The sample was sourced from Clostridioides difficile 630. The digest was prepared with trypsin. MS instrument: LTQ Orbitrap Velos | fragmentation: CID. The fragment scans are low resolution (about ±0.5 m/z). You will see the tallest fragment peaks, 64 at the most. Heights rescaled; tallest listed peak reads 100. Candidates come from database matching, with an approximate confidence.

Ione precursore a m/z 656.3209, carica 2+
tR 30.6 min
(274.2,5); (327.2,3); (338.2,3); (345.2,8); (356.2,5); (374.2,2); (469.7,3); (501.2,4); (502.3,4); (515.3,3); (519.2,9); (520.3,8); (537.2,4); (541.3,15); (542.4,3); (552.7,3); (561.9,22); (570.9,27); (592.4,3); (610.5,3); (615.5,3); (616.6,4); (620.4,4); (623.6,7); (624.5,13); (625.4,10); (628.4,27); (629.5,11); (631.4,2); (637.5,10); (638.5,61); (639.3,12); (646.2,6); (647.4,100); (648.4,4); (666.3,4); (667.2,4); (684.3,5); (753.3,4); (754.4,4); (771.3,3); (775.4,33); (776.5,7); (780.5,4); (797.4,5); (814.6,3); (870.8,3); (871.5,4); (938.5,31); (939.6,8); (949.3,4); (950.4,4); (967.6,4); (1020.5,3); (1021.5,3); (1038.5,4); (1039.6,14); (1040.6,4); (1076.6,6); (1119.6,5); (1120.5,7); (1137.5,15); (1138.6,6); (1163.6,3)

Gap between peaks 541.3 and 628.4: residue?
A difference of 87.1 is observed; it matches serine (S), residue mass 87.0.

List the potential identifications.
1. GNTTYM(+15.99)SPVAVR [0.99]

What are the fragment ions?
647.4: precursor-H2O++; 775.4: y7; 938.5: y8; 628.4: y6; 570.9: y10++; 561.9: y10-H2O++; 1137.5: b11; 541.3: y5; 1039.6: y9; 629.5: y6 isotope; 519.2: b5-H2O; 345.2: y3; 939.6: y8 isotope; 1120.5: b11-NH3; 776.5: y7 isotope; 1138.6: b11 isotope; 274.2: y2; 356.2: b4-H2O; 684.3: b6; 667.2: b6-NH3; 666.3: b6-H2O; 753.3: b7-H2O; 1040.6: y9 isotope; 967.6: b9; 1038.5: b10; 537.2: b5; 469.7: y8++; 771.3: b7; 542.4: y5 isotope; 327.2: y3-H2O; 1020.5: b10-H2O; 374.2: b4

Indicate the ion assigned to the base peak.
The peak at m/z 647.4 is the ion precursor-H2O++, which here means the whole peptide after loss of water.